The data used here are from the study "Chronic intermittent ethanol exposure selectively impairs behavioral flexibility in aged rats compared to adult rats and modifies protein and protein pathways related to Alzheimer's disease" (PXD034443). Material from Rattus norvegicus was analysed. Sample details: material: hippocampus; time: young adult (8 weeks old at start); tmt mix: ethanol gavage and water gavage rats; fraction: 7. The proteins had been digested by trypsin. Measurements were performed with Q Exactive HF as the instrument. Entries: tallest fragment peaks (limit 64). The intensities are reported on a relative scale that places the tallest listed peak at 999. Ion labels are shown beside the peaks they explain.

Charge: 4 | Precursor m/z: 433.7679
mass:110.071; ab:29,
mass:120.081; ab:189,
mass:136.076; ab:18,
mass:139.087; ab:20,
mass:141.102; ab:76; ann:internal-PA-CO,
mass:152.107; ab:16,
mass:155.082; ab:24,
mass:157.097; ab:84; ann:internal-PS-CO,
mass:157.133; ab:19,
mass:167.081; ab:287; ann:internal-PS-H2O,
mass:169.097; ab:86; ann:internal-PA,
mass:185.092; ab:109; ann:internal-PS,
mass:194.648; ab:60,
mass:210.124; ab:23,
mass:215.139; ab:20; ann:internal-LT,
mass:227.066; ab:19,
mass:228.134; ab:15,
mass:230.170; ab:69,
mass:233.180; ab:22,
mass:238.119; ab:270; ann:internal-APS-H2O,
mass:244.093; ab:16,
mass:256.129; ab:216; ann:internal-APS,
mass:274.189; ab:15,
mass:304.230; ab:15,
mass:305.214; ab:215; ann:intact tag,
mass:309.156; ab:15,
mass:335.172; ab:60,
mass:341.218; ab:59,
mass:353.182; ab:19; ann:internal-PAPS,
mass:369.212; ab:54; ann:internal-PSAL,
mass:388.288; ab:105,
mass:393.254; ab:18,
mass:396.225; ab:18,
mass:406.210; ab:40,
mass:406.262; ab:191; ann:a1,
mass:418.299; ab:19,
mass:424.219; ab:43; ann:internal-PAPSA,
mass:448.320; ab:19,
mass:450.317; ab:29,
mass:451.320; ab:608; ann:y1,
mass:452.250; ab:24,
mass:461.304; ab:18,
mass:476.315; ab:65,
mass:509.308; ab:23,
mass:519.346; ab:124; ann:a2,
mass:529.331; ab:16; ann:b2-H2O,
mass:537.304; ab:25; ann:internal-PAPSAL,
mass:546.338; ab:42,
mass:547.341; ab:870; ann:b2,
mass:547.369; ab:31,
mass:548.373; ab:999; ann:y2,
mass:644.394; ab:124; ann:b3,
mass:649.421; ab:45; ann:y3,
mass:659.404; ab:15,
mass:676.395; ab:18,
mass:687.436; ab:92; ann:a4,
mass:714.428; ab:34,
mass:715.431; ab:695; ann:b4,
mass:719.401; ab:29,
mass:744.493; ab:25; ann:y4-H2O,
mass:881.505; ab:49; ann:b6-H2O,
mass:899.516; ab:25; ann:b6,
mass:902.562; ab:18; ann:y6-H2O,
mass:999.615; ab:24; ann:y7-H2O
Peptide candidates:
1. [TMTpro]-EIPAPSALTPK[TMTpro] (0.98)
Chemical formula: C67[13C]14H136N14[15N]4O22 | Theoretical neutral mass: 1731.0428 Da | Precursor mass error: -0.2 ppm | Explained intensity: 81% | Backbone bonds with an ion: 7 of 10 | Protein: Plasma membrane calcium-transporting ATPase 3 (Atp2b3, Q64568) | Location: 497-507 | Measured neutral mass: 1731.042 Da | Stretches of unproven order: E1-I2, P5-S6, A7-L8